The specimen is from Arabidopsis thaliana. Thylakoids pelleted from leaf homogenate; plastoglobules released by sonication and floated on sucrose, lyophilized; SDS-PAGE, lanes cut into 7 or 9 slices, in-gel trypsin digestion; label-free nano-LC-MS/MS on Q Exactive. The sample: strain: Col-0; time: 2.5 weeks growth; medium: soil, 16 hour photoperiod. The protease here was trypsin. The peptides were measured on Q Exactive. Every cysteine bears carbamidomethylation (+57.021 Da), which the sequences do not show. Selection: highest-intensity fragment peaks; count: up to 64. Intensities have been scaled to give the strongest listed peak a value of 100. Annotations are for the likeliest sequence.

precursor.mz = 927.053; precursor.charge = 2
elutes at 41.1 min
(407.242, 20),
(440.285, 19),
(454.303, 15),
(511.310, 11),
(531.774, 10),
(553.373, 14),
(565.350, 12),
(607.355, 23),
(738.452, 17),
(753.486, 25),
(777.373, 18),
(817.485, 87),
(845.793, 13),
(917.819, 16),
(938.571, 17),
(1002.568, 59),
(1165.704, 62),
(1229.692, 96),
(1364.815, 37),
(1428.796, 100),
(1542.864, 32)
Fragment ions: y_5 at 607.355, y_7 +PL at 817.485, y_9 +GQ at 1002.568, y_12 +GGI at 1229.692, y_15 +GAA at 1428.796, b_6 at 553.373, b_9 +AGG at 738.452, y_7-CH4SO at 753.486, y_9-CH4SO at 938.571, y_12-CH4SO at 1165.704
Peptide candidates:
1. VVILGAAGGIGQPLSLLM[Oxidation]K [90%]
Molecular formula: C84H149N21O23S; Intensity explained: 71%; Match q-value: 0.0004; Measured neutral mass: 1852.091 Da; Residues the ladder does not order: V1-L4, G5-A6, G11-Q12, P13-L14, S15-K19